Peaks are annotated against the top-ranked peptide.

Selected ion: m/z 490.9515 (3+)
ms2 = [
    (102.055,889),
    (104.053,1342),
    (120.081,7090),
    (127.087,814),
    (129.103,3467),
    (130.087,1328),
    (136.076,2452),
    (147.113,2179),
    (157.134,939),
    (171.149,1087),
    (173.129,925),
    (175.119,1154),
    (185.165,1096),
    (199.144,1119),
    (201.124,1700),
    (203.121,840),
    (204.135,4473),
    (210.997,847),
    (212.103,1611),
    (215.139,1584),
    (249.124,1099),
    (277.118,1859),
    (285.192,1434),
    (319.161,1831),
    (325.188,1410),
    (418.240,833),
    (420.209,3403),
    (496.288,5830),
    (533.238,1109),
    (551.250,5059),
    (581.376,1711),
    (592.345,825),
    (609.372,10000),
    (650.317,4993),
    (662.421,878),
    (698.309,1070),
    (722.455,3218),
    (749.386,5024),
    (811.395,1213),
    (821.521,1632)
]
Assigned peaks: 104.053 imm M, 129.103 y1-H2O+, 130.087 y1-NH3+, 147.113 y1+, 171.149 int. VV-CO, 199.144 int. VV, 204.135 y2+, 212.103 int. PN, 285.192 b3+, 319.161 y3+, 325.188 int. PNI, 420.209 y4+, 496.288 b5+, 533.238 y5-H2O+, 551.250 y5+, 581.376 a6+, 592.345 b6-NH3+, 609.372 b6+, 650.317 y6+, 722.455 b7+, 749.386 y7+, 821.521 b8+
Candidate sequences:
* KGVPNILVVMTDGK | confident
Chemical formula: C65H115N17O19S | Precursor error: +3.5 ppm | Matched intensity: 70% | Bond coverage: 10 of 13 | From protein: Collagen alpha-1(XII) chain-like isoform X1 (LOC116294037, A0A6P8HM18) | Neutral mass: 1469.833 Da | Stretches of unproven order: K1-V3, P4-N5

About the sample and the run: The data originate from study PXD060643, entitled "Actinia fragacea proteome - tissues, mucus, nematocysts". This sample is of Actinia fragacea origin. Digest: trypsin. Measured on Q Exactive HF (HCD).